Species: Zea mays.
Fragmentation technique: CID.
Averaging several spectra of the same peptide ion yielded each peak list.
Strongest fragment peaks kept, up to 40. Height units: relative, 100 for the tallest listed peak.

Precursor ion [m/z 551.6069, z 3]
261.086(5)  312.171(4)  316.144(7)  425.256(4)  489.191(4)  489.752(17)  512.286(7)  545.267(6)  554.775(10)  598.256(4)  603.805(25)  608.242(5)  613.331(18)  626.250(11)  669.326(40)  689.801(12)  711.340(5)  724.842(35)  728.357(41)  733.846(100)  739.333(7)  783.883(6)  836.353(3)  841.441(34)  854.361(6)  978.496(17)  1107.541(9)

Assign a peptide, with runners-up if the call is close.
SVEMVEHIDTSIHR (confidence 99%)

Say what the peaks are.
312.171 y2; 425.256 y3; 512.286 y4; 613.331 y5; 728.357 y6; 841.441 y7; 978.496 y8; 489.752 y8(2+); 1107.541 y9; 603.805 y10(2+); 669.326 y11(2+); 733.846 y12(2+); 316.144 b3; 545.267 y9-H2O(2+); 724.842 y12-H2O(2+); 261.086 int EM; 489.191 int EMVE

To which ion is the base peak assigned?
The identity of the m/z 733.846 peak is y12(2+): the last 12 residues (EMVEHIDTSIHR), charge 2+.

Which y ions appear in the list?
y2, y3, y4, y5, y6, y7, y8, y9, y10, y11 and y12.

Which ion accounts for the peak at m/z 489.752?
The ion y8(2+) accounts for m/z 489.752: the last 8 residues (HIDTSIHR), charge 2+.